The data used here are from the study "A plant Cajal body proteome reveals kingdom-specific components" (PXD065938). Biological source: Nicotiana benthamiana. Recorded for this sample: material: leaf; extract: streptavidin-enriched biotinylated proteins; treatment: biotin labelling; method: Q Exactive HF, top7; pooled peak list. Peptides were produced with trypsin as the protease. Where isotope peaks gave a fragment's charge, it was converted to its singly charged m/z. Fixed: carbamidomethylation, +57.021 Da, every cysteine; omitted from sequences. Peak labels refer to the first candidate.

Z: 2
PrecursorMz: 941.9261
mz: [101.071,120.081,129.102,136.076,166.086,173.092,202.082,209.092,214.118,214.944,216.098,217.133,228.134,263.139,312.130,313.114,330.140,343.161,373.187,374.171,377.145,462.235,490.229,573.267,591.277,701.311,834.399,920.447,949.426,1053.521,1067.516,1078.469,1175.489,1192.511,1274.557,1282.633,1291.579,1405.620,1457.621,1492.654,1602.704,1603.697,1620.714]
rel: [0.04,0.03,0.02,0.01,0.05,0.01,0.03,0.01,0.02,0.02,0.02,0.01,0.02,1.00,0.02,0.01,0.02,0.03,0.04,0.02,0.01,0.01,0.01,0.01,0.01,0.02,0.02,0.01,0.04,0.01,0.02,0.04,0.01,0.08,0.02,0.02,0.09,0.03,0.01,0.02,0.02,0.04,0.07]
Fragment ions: 166.086 -> y1 +F; 263.139 -> y2 +P; 228.134 -> b3 +GGL; 343.161 -> b4 +D; 490.229 -> b5 +F; 591.277 -> b6 +T; 834.399 -> b8 +KD; 949.426 -> b9 +D; 1078.469 -> b10 +E; 1192.511 -> b11 +N; 1291.579 -> b12 +V; 1405.620 -> b13 +N; 1492.654 -> b14 +S; 1620.714 -> b15 +Q; 373.187 -> y3-18; 374.171 -> y3-17; 573.267 -> b6-18; 1175.489 -> b11-17; 1274.557 -> b12-17; 1602.704 -> b15-18; 1603.697 -> b15-17; 462.235 -> a5; 202.082 -> internal-NS; 214.118 -> internal-NV; 216.098 -> internal-SQ; 312.130 -> internal-NSQ-18; 330.140 -> internal-NSQ; 101.071 -> immonium Q; 120.081 -> immonium F
Candidates: {"GGLDFTKDDENVNSQPF": "99%"}
PTMs: none
Elemental formula: C81H119N21O31
Explained intensity: 90%
Bond coverage: 13 of 16
Neutral mass: 1881.838 Da